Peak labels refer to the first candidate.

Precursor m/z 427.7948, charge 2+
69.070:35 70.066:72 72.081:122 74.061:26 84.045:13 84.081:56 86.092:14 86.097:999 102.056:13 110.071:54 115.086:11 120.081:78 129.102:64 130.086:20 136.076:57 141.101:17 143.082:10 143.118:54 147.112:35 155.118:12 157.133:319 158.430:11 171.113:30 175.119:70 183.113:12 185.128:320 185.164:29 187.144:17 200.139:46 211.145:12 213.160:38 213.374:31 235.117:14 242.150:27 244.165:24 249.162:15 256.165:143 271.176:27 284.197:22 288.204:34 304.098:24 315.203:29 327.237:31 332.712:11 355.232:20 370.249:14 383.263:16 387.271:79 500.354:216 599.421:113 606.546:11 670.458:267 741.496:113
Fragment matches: {"y1 +R": 175.119, "y2 +L": 288.204, "y3 +V": 387.271, "y4 +L": 500.354, "y5 +V": 599.421, "y6 +A": 670.458, "y7 +A": 741.496, "b2 +IA": 185.128, "b3 +A": 256.165, "b4 +V": 355.232, "y2-17": 271.176, "y3-17": 370.249, "a2": 157.133, "a4": 327.237, "int(AA-28)": 115.086, "int(AA)": 143.082, "int(AV-28)": 143.118, "int(AV)": 171.113, "int(VL-28)": 185.164, "int(VL)": 213.160, "int(AAV)": 242.150, "int(AVL)": 284.197, "int(AVLV)": 383.263, "imm(V)": 72.081, "imm(L/I)": 86.097}
Call: IAAVLVLR
Match confidence: 0.70
Could also be: LAAVLVLR - 0.25
Mass alone cannot separate the I and L versions.

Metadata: Origin (species): Maribacter sp. MAR_2009_72. Sample details: strain: MAR_2009_72 (DSM 29384); material: cells; medium: HaHa_100V with 0.3 g/L casamino acids; treatment: galactose; dose: 2 g/L; time: harvest at OD600 0.25. The digesting enzyme was trypsin. The instrument was Q Exactive HF, and the fragmentation method was HCD.